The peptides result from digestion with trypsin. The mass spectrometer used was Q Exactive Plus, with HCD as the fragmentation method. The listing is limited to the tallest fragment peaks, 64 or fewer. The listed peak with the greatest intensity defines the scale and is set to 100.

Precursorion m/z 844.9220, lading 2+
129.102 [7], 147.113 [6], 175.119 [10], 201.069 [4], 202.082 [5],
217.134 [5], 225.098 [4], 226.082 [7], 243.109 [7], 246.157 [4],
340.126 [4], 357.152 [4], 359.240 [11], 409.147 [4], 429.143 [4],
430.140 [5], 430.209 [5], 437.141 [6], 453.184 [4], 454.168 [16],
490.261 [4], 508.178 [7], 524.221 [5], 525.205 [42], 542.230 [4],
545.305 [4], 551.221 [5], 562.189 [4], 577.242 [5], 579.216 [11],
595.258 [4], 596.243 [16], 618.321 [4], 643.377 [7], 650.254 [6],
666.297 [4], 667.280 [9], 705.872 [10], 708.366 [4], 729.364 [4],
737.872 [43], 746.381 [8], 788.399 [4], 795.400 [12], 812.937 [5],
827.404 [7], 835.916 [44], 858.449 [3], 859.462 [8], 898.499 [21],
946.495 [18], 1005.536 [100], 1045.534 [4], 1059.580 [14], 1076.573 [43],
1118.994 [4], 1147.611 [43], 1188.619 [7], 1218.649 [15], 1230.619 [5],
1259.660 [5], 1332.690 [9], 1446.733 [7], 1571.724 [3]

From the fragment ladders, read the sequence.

The precursor at m/z 844.9220, charge 2+, has a neutral mass of 1687.829 Da.

y series, reading in from the C-terminus, initial value water plus a proton (19.018):
y1 175.119: +156.101 = R
y2 246.157: +71.038 = A
y3 359.240: +113.083 = L/I
y? 545.305: +186.065 = a gap that may be W, or A + D, or E + G (this step gives no order)
y? 708.366: +163.061 = Y
y? 795.400: +87.034 = S
y? 1005.536: +210.136 = a gap that may be L/I + P (this step gives no order)
y? 1076.573: +71.037 = A
y? 1147.611: +71.038 = A
y? 1218.649: +71.038 = A
y? 1332.690: +114.041 = N
y? 1446.733: +114.043 = N
Interval from the last y ion to the full peptide (MH+): 242.10 = a gap that may be N + Q (this step gives no order)

Beginning at a proton (1.007), read the b ions from the N-terminus:
b2 243.109: +242.102 = a gap that may be N + Q (this step gives no order)
b3 357.152: +114.043 = N
b5 542.230: +185.078 = a gap that may be A + N, or G + Q (this step gives no order)

Combined: <242.102>NNAAA<210.136>SY<186.065>LAR. These steps give only the mass of each gap. Leu and Ile weigh the same, so both are written L.

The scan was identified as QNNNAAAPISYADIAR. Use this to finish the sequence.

Gap 242.102 -> QN (242.102)
Gap 210.136 -> PI (210.137)
Gap 186.065 -> AD (186.064)
Total: 1687.828 Da calculated, 1687.829 Da from the precursor.

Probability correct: 0.99
Matched peaks: y1 (175.12) | y2 (246.16) | y3 (359.24) | y5 (545.31) | y6 (708.37) | y7 (795.40) | y9 (1005.54) | y10 (1076.57) | y11 (1147.61) | y12 (1218.65) | y13 (1332.69) | y14 (1446.73) | b2 (243.11) | b3 (357.15) | b5 (542.23) | b2-H2O (225.10) | b2-NH3 (226.08) | b3-NH3 (340.13) | b4-H2O (453.18) | b4-NH3 (454.17) | b5-H2O (524.22) | b5-NH3 (525.21) | b6-H2O (595.26) | b6-NH3 (596.24) | b7-H2O (666.30) | b7-NH3 (667.28) | p-H2O++ (835.92)
Probable co-eluting peptide: SNC[Nethylmaleimide]AELSLQQSEVR, charge 2, m/z 844.90; its peaks: b2 (202.08) | b3 (430.14) | y4 (490.26) | y5 (618.32) | y6 (746.38) | y7 (859.46) | y8 (946.50) | y9 (1059.58) | y10 (1188.62) | y11 (1259.66)